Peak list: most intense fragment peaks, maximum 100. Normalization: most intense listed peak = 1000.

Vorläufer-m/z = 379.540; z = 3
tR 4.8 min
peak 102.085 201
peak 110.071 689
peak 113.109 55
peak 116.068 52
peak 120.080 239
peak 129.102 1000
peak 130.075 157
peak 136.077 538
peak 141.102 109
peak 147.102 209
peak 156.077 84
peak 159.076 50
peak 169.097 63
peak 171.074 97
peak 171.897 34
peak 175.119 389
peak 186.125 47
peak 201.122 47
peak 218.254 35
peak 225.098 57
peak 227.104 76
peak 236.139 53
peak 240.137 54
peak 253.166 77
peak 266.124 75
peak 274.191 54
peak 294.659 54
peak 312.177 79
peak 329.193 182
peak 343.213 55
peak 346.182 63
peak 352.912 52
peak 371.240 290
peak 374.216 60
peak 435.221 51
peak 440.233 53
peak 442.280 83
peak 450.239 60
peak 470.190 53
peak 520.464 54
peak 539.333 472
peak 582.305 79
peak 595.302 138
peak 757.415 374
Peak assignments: y1 175.119 | y3²⁺ 186.125 | b2 227.104 | y2 274.191 | y3 371.240 | y4 442.280 | b4 470.190 | y5 539.333
Candidates, best first:
#1 PENEKPAPVR	99%
Mods: none
Elemental formula: C49H81N15O16
Theoretical neutral mass: 1135.5986 Da
Matched intensity: 22%
Cleavages seen: 7 of 9
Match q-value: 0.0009
Peptide ends: one end was not made by the enzyme

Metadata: Protease: trypsin.